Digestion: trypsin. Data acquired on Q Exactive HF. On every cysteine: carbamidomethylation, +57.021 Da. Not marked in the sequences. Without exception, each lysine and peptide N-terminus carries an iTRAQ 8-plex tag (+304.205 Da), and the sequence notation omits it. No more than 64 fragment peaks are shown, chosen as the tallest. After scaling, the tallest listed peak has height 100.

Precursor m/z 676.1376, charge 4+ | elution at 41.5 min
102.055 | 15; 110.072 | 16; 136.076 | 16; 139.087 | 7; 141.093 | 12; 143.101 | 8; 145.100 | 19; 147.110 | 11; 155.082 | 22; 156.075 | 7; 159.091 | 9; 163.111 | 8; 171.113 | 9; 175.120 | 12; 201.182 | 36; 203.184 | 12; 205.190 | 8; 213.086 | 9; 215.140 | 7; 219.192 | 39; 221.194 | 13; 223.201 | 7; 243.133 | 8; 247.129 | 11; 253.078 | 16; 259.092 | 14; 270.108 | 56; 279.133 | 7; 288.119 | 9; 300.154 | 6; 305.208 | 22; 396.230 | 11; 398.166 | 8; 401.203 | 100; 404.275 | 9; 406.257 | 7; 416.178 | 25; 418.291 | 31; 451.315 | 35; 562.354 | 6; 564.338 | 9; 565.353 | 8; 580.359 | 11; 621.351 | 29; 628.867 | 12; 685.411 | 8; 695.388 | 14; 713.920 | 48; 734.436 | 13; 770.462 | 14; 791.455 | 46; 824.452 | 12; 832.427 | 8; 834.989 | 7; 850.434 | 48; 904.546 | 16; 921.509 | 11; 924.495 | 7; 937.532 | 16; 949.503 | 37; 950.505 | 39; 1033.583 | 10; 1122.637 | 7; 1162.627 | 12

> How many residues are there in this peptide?
Length: 16 residues.

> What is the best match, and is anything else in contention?
TTNLGLEELGIEKDEK (99%)

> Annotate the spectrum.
{"102.055": "immonium E", "300.154": "int. GLE", "406.257": "b1", "451.315": "y1", "562.354": "y2-H2O", "580.359": "y2", "621.351": "b3", "628.867": "y5^2", "685.411": "y6^2", "695.388": "y3", "713.920": "y7^2", "734.436": "b4", "770.462": "y8^2", "791.455": "b5", "834.989": "y9^2", "904.546": "b6", "1033.583": "b7", "1162.627": "b8"}

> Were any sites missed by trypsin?
1, on the C-terminal side of K13.